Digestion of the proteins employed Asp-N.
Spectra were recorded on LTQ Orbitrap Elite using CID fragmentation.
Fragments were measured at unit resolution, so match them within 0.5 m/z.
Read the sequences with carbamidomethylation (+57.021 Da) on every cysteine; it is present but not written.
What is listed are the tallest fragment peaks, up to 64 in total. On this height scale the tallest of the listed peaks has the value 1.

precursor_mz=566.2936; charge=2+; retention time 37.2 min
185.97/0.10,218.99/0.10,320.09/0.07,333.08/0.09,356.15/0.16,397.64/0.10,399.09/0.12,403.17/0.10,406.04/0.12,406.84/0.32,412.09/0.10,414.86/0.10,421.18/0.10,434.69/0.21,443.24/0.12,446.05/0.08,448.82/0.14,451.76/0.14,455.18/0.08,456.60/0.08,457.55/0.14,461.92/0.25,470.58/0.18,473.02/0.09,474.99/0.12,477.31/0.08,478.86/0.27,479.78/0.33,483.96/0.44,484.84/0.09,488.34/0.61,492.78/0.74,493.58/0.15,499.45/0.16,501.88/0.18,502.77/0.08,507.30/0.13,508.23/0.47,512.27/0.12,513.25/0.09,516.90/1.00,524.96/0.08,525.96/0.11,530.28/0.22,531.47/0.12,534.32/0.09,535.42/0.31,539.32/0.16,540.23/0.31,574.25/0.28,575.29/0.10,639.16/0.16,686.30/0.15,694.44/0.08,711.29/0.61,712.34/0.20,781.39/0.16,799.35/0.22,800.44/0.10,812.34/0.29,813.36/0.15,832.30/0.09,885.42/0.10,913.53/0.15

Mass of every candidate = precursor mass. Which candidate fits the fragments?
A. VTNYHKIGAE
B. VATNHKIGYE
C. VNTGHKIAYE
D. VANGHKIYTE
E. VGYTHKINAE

E; VGYTHKINAE. b and y ions that find a matching peak: 5 for A, 2 for B, 2 for C, 5 for D and 17 for E.

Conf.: 0.99
Fragment matches: 218.99 -> y(2), 333.08 -> y(3), 446.05 -> y(4), 574.25 -> y(5), 711.29 -> y(6), 356.15 -> y(6)++, 812.34 -> y(7), 406.84 -> y(7)++, 488.34 -> y(8)++, 516.90 -> y(9)++, 320.09 -> b(3), 421.18 -> b(4), 686.30 -> b(6), 799.35 -> b(7), 913.53 -> b(8), 492.78 -> b(9)++, 403.17 -> b(4)-H2O, 540.23 -> b(5)-H2O, 781.39 -> b(7)-H2O, 575.29 -> y(5) isotope, 712.34 -> y(6) isotope, 800.44 -> b(7) isotope, 813.36 -> y(7) isotope